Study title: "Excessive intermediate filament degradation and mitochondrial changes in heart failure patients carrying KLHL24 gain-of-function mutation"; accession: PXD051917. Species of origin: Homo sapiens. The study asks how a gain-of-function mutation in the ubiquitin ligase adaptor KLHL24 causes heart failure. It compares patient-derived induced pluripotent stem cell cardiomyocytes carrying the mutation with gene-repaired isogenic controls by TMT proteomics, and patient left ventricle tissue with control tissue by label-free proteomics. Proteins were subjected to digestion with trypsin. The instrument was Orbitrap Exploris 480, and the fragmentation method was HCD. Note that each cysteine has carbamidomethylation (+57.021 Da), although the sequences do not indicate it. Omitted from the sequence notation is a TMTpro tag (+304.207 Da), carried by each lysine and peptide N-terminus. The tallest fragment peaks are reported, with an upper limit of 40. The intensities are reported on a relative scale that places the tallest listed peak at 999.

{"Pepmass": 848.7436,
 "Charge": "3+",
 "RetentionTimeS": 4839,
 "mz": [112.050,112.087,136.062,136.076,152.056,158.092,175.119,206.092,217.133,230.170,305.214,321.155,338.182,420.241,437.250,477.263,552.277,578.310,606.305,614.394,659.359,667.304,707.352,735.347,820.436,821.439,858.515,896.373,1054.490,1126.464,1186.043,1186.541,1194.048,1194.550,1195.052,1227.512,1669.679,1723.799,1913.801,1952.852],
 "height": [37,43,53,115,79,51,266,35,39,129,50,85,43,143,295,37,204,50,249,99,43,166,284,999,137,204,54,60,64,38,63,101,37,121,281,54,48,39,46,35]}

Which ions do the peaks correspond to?
112.09  Imm-R-NH3
136.08  Imm-Y
158.09  y(1)-NH3
175.12  y(1)
305.21  cleaved tag
321.16  y(2)-NH3
338.18  y(2)
437.25  y(3)
552.28  y(4)
614.39  b(3)-NH3
659.36  b(9) 2+
667.30  y(5)
858.52  b(5)-NH3
896.37  y(7)
1054.49  b(16) 2+
1126.46  y(9)
1227.51  y(10)
1669.68  y(14)
1913.80  y(16)

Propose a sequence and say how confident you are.
GIRPFPSEETTENDDDVYR - firm, 99%

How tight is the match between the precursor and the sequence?
The expected m/z is 848.7440, making the error -0.4 ppm.

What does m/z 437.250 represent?
Peak m/z 437.250 -> y(3): the last 3 residues (VYR), charge 1+.

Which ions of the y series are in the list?
y1, y2, y3, y4, y5, y7, y9, y10, y14 and y16.